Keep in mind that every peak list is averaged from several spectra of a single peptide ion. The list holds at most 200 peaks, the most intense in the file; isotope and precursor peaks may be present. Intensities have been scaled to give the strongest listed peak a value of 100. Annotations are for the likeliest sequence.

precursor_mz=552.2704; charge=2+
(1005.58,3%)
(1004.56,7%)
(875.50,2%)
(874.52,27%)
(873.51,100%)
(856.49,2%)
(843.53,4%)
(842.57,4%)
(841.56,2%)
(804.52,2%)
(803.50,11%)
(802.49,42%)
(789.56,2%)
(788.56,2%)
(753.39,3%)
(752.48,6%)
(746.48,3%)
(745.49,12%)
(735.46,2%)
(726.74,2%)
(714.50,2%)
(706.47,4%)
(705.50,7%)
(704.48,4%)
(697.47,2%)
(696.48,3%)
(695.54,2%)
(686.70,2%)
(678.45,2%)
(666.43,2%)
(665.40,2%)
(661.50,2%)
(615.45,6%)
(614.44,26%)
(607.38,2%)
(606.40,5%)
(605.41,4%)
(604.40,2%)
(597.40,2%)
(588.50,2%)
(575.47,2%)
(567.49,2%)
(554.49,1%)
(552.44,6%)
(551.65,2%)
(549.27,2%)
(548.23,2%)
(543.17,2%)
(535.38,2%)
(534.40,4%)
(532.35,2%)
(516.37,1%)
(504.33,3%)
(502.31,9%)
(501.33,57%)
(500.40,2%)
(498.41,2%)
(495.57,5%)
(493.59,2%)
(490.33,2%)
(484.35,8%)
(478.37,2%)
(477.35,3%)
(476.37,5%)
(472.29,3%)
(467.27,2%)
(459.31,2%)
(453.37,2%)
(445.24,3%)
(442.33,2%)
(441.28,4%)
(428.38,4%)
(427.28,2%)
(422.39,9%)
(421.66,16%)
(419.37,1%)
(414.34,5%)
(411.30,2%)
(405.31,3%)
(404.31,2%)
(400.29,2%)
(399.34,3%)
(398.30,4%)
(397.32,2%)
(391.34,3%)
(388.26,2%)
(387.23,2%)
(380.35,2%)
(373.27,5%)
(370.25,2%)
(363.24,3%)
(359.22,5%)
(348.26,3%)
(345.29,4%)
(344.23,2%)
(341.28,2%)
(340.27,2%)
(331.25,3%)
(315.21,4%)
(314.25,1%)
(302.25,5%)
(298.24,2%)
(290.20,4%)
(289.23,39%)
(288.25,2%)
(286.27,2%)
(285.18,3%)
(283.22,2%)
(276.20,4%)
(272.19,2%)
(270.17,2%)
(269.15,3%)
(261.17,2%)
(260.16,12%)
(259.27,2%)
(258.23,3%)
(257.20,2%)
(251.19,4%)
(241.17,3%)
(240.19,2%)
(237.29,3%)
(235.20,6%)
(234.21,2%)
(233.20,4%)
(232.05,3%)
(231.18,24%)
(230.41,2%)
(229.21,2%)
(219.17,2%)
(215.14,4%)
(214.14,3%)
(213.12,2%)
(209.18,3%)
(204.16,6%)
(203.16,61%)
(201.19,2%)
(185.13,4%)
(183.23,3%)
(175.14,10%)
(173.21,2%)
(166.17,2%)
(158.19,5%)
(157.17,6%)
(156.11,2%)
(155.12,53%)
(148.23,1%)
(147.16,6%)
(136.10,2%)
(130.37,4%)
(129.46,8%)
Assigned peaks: y9 873.51, a2 203.16, y5 501.33, y8 802.49, y3 289.23, y9 iso1 874.52, y6 614.44, b2 231.18, y7 745.49, y8 iso1 803.50, y1 175.14, y5 iso1 502.31, y5-NH3 484.35, y10 1004.56, y1-H2O 157.17, y6 iso1 615.45, b4 359.22, b3 302.25, a4 331.25, b5-H2O 472.29, y10 iso1 1005.58, y7 iso1 746.48, y4-NH3 387.23, y4 404.31, b5 490.33, b2-H2O 213.12, y6-NH3 597.40
Call: VMAGMLPDGGR
Certainty: 99%
Modifications: none
Formula: C45H78N14O14S2
Monoisotopic mass: 1102.5263 Da
Matched intensity: 54%
Bond coverage: 9 of 10

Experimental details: Biological source: Zea mays. Peptides were fragmented with HCD. Fragment masses are of low resolution, good to about 0.5 m/z.